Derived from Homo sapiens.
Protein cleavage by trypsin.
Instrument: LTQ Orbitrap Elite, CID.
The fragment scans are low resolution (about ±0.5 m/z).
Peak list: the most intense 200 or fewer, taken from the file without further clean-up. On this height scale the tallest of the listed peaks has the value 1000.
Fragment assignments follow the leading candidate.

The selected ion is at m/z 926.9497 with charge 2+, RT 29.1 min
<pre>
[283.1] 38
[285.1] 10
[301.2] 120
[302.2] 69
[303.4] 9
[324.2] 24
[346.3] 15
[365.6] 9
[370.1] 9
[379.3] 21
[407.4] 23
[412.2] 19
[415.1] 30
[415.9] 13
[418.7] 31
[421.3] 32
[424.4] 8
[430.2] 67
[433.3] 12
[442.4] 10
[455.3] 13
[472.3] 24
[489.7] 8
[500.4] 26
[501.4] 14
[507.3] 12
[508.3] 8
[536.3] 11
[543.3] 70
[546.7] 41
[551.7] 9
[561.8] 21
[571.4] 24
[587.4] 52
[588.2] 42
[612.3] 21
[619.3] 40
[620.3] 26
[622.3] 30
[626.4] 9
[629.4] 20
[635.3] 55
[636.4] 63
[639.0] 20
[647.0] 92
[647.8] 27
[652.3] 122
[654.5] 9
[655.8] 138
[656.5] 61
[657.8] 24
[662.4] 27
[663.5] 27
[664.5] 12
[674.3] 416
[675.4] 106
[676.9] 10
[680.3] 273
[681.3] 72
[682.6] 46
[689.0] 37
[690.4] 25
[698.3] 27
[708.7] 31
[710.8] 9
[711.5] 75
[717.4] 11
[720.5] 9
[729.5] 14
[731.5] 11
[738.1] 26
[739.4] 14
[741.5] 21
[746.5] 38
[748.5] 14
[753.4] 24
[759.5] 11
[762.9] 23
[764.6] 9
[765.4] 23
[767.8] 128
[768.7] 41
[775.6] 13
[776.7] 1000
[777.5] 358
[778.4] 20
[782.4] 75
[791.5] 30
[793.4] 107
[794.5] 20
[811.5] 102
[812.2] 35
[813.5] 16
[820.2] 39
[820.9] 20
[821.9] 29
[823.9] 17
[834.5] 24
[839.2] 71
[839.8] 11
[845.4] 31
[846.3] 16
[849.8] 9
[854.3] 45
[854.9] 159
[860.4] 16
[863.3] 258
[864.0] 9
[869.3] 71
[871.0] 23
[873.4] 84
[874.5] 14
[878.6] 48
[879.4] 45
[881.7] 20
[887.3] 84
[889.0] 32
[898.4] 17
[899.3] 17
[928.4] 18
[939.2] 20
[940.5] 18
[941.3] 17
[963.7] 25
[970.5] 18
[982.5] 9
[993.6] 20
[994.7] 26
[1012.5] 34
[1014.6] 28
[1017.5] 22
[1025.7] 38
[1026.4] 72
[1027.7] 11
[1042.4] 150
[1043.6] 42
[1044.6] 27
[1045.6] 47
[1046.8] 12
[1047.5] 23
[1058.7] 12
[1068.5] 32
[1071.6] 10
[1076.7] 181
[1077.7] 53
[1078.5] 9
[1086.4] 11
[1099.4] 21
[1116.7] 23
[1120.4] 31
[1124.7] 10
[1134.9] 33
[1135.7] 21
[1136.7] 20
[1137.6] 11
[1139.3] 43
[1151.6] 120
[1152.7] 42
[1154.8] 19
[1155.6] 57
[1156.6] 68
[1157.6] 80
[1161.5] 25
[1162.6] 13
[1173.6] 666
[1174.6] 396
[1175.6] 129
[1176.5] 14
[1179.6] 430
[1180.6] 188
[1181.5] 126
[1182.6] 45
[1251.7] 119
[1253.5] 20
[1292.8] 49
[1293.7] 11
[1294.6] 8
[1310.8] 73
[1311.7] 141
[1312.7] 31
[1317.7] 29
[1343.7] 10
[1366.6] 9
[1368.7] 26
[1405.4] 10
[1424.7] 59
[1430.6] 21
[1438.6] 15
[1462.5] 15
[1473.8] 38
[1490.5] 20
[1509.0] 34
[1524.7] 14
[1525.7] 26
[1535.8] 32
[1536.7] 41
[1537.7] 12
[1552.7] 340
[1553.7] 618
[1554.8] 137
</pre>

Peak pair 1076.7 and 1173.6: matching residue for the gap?
The spacing comes out at 96.9. That corresponds to proline (P), residue mass 97.1.

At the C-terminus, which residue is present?
K = lysine.

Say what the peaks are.
301.2,y3
430.2,y4
674.3,y6
811.5,y7
1076.7,y9
1173.6,y10
655.8,y11^2+
776.7,y13^2+
543.3,b4
680.3,b5
1042.4,b8
1179.6,b9
1552.7,b12
793.4,y7-18
1155.6,y10-18
1156.6,y10-17
647.0,y11-18^2+
662.4,b5-18
1161.5,b9-18
652.3,a5
1151.6,a9
675.4,y6 isotope
681.3,b5 isotope
794.5,y7-18 isotope
1043.6,b8 isotope
1077.7,y9 isotope
1174.6,y10 isotope
1180.6,b9 isotope

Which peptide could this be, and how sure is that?
WDLQHPHQHPFEPGK 99%

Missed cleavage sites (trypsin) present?
None present.

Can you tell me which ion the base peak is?
Identity of m/z 776.7: y13^2+ - the last 13 residues (LQHPHQHPFEPGK), charge 2+.

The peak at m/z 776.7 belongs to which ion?
m/z 776.7: y13^2+, the last 13 residues (LQHPHQHPFEPGK), charge 2+.